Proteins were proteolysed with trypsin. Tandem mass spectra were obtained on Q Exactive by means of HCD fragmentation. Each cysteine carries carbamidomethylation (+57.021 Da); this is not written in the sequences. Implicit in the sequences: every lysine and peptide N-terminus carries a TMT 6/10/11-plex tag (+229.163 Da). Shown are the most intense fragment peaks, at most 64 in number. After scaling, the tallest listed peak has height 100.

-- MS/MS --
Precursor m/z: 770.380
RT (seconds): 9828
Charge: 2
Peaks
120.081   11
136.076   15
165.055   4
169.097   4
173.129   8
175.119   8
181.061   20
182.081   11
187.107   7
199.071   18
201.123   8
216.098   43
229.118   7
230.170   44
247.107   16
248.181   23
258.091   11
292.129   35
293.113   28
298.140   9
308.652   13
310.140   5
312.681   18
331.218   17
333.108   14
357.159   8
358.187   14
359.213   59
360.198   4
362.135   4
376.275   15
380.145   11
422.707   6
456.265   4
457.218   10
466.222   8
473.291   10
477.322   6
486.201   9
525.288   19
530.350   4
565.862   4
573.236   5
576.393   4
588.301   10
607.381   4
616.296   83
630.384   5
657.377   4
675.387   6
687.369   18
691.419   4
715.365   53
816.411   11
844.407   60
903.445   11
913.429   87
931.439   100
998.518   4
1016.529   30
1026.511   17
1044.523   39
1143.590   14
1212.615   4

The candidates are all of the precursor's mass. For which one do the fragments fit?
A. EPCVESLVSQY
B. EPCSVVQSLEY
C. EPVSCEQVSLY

A, that is, EPCVESLVSQY. Counting the matched b and y ions gives 10 for A, 4 for B and 4 for C.

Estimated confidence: 99%
Peak assignments: 136.076 is imm Y; 169.097 is internal VS-H2O; 173.129 is internal SL-CO; 182.081 is y1; 187.107 is internal VS; 201.123 is internal SL; 216.098 is internal SQ; 229.118 is internal VE; 230.170 is cleaved tag; 258.091 is internal PC; 292.129 is y2-H2O; 293.113 is y2-NH3; 310.140 is y2; 331.218 is a1; 357.159 is internal PCV; 359.213 is b1; 380.145 is y3-NH3; 456.265 is b2; 486.201 is internal PCVE; 573.236 is internal PCVES; 588.301 is a3; 616.296 is b3; 687.369 is a4; 715.365 is b4; 816.411 is a5; 844.407 is b5; 903.445 is a6; 913.429 is b6-H2O; 931.439 is b6; 1016.529 is a7; 1026.511 is b7-H2O; 1044.523 is b7; 1143.590 is b8; 1212.615 is b9-H2O